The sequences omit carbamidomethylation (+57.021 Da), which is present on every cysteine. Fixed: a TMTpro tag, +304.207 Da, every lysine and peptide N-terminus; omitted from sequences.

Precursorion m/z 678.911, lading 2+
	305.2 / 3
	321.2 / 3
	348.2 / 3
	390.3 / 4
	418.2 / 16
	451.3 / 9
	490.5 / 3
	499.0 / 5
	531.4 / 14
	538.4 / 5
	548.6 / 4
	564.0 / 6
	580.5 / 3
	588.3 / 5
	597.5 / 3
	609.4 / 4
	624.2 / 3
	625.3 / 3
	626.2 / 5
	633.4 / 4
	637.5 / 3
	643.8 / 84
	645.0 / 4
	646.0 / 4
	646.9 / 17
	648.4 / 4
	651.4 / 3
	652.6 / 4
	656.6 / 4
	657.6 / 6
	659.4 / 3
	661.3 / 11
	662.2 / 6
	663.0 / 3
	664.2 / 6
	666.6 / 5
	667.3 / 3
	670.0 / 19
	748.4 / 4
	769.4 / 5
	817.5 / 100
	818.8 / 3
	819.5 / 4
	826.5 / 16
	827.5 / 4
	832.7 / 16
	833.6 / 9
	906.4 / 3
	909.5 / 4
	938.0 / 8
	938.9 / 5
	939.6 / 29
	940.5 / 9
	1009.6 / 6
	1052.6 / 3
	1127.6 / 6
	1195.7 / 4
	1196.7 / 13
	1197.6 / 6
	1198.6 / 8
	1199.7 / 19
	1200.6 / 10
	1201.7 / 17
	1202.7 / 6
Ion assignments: 451.3 -> y1 +K | 538.4 -> y2 +S | 609.4 -> y3 +A | 769.4 -> y4 +C | 826.5 -> y5 +G | 939.6 -> y6 +L | 418.2 -> b1 +L | 531.4 -> b2 +L | 588.3 -> b3 +G | 748.4 -> b4 +C | 819.5 -> b5 +A | 390.3 -> a1 | 670.0 -> precursor-H2O^2 | 827.5 -> y5 iso1 | 940.5 -> y6 iso1
ID: LLGCASK (confidence 99%)
Formula: C47[13C]14H107N11[15N]4O16S | Calculated monoisotopic mass: 1355.8092 Da | Matched intensity: 24% | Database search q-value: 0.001 | Protein match: Centrosome-associated protein 350 (CEP350, Q5VT06) | Protein's organism: Homo sapiens | Observed mass: 1355.807 Da

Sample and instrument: The sample material stems from Homo sapiens. Protease for the digest: trypsin. Fragment spectra were generated by CID and measured on Q Exactive HF. Low-resolution MS/MS; allow 0.5 m/z on fragment masses.